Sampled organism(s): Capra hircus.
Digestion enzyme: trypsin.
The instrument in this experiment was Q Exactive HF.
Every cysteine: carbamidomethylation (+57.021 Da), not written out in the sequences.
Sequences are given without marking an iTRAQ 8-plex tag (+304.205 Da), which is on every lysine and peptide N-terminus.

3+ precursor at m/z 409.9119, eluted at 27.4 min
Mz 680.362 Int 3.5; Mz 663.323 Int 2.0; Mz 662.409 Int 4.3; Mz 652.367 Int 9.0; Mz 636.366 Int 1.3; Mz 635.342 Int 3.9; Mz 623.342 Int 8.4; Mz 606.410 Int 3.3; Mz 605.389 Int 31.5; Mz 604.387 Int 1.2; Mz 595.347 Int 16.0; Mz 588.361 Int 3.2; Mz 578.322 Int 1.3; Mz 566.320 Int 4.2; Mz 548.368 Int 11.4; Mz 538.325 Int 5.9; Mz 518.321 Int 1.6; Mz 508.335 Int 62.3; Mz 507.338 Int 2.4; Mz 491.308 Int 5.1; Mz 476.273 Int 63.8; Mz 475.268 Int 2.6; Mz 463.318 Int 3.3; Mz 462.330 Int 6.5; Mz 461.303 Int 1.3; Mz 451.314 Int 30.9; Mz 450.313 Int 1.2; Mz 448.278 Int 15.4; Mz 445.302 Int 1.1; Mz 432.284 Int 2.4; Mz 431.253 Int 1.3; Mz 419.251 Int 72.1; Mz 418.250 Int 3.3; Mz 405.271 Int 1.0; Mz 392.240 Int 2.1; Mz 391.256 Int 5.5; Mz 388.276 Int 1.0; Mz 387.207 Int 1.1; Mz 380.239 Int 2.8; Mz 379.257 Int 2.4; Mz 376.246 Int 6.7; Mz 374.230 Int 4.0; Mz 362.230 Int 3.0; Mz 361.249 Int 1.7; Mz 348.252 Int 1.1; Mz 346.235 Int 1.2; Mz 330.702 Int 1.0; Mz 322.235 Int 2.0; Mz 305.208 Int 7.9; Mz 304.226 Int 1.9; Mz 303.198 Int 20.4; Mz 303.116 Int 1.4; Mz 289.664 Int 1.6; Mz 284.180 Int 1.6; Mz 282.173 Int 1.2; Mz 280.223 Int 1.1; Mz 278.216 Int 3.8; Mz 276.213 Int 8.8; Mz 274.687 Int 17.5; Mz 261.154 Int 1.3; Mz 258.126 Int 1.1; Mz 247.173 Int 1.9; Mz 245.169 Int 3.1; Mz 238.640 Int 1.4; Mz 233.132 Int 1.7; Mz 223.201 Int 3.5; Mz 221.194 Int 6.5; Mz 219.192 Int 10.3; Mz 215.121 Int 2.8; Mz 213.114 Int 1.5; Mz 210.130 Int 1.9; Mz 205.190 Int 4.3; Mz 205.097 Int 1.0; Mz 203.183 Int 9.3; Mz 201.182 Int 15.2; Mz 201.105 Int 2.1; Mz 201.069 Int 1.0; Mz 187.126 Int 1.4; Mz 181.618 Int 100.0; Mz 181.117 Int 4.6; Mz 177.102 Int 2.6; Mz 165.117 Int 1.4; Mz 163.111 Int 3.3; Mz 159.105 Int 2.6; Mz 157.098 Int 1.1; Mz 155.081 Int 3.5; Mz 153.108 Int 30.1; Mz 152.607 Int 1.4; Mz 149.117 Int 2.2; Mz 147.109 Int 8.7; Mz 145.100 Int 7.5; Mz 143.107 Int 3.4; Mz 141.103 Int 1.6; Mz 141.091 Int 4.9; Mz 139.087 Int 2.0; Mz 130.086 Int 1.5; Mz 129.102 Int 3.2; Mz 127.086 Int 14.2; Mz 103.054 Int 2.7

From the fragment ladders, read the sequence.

The precursor ion at m/z 409.9119 carries charge 3+, so its neutral mass is 1226.714 Da.

The y ladder begins at 19.018 (water plus a proton) and is read from the C-terminus:
y1 451.314: +432.296 = K(+304.21)
y2 508.335: +57.021 = G
y3 605.389: +97.054 = P
y4 662.409: +57.020 = G
MH+ exceeds the last y ion by 565.31, corresponding to a gap that may be F + N, after taking off the terminal +304.21 (this step gives no order)

Series: b; read from: N-terminus; start: a proton (1.007):
b1 362.230: +361.223 = G with the terminal +304.21
b2 419.251: +57.021 = G
b3 566.320: +147.069 = F
b4 623.342: +57.022 = G
Delta mass, final b ion to full peptide (MH+ minus water): 586.37 = a gap (residues unknown)

The sequence assigned to this spectrum is GGFGPGK, and its computed mass is 1226.723 Da.

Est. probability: 0.99
Assigned peaks:
303.198 → y3^2
305.208 → whole tag
362.230 → b1
391.256 → a2
419.251 → b2
451.314 → y1
491.308 → y2-17
508.335 → y2
538.325 → a3
566.320 → b3
588.361 → y3-17
595.347 → a4
605.389 → y3
623.342 → b4
662.409 → y4